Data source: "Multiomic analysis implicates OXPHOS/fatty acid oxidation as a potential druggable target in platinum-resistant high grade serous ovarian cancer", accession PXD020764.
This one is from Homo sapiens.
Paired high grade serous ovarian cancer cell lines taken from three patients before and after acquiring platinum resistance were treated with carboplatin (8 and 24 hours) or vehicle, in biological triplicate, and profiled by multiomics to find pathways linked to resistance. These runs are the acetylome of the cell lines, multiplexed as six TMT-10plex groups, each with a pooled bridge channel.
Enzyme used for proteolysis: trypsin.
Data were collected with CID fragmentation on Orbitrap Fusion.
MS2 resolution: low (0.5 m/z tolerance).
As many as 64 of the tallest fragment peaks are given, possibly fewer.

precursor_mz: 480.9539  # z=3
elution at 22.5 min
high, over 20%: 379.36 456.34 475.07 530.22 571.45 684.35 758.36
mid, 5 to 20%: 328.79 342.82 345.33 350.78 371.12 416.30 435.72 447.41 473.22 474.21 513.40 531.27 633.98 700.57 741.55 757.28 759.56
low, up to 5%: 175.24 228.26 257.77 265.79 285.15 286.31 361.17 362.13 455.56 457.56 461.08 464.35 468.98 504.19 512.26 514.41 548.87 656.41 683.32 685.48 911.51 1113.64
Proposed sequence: (tmt)-DSGRLK(ac)PALGR
Confidence: 0.75
Precursor neutral mass: 1439.840 Da
Interpreted peaks: 175.24 y1 +R; 416.30 y4 +ALG; 513.40 y5 +P; 758.36 b5; 633.98 b10++; 911.51 b6-NH3; 371.12 b5-H2O++ or b5-NH3++; 475.07 precursor-H2O+++; 514.41 y5 isotope